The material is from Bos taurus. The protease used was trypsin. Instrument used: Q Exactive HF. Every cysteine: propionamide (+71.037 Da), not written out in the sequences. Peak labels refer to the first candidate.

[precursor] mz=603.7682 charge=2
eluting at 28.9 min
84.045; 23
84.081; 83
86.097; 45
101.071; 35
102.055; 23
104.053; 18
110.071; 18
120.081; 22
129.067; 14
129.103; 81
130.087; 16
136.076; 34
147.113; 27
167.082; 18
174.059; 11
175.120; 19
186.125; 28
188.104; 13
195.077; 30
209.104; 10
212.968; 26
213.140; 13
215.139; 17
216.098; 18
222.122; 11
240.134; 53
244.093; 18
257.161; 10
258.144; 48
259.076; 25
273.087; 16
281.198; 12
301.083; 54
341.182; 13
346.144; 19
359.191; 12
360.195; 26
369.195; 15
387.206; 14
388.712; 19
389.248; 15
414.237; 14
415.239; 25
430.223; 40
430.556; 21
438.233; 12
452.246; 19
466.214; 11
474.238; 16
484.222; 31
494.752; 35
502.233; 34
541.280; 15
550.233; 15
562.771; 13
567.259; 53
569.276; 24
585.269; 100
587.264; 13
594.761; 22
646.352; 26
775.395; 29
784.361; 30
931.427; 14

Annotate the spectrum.
mz,ion
84.081,immonium K-NH3
129.103,y1-H2O
258.144,y2-NH3
101.071,a1
136.076,immonium Y
784.361,y6
147.113,y1
259.076,b2-NH3
569.276,y4
84.045,immonium Q-NH3
120.081,immonium F
594.761,parent-H2O 2+
104.053,immonium M
130.087,y1-NH3
931.427,y7
438.233,y3
466.214,y7 2+
257.161,y2-H2O

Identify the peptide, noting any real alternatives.
QM(ox)FSQMYQK (confidence 98%)